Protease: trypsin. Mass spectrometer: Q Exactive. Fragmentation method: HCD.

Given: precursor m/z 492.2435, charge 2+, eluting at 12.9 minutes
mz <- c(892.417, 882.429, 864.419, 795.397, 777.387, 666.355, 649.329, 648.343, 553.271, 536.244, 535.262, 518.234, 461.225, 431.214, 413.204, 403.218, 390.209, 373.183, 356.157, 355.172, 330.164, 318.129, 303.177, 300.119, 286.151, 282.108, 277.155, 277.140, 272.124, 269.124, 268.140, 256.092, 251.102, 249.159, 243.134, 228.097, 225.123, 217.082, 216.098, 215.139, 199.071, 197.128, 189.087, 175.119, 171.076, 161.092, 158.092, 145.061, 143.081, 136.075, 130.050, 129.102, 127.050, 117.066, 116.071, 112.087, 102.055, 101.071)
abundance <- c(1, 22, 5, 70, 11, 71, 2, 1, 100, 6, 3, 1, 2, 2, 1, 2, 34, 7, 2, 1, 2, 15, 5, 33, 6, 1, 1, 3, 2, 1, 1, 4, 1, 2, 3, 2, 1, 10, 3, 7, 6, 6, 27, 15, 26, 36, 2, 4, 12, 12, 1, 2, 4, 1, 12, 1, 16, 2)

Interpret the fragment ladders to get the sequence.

The precursor at m/z 492.2435, charge 2+, has a neutral mass of 982.472 Da.

Beginning at water plus a proton (19.018), read the y ions from the C-terminus:
y1 175.119: +156.101 = R
y2 303.177: +128.058 = Q
y3 390.209: +87.032 = S
y4 553.271: +163.062 = Y
y5 666.355: +113.084 = L/I
y6 795.397: +129.042 = E
y7 882.429: +87.032 = S
Intact peptide (MH+) less the final y ion: 101.05 = T

b ladder, read from the N-terminal end, beginning with a proton (1.007):
b2 189.087: +188.080 = a gap (could be G + M, or S + T, in either order)
b3 318.129: +129.042 = E
b4 431.214: +113.085 = L/I

It matches TSEIYSQR, which is 982.472 Da by calculation. The masses do not tell L from I, so that choice is not read from the ladders.

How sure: 99%
Ion assignments:
mz,ion
175.119,y1
303.177,y2
390.209,y3
553.271,y4
277.140,y4(2+)
666.355,y5
795.397,y6
882.429,y7
189.087,b2
318.129,b3
431.214,b4
158.092,y1-NH3
286.151,y2-NH3
373.183,y3-NH3
535.262,y4-H2O
536.244,y4-NH3
648.343,y5-H2O
649.329,y5-NH3
777.387,y6-H2O
864.419,y7-H2O
171.076,b2-H2O
300.119,b3-H2O
413.204,b4-H2O
161.092,a2
403.218,a4
199.071,internal SE-H2O
215.139,internal EI-CO
216.098,internal SQ
217.082,internal SE
225.123,internal EI-H2O
243.134,internal EI
249.159,internal IY-CO
251.102,internal YS
277.155,internal IY
330.164,internal SEI
101.071,imm Q
102.055,imm E
112.087,imm R-NH3
136.075,imm Y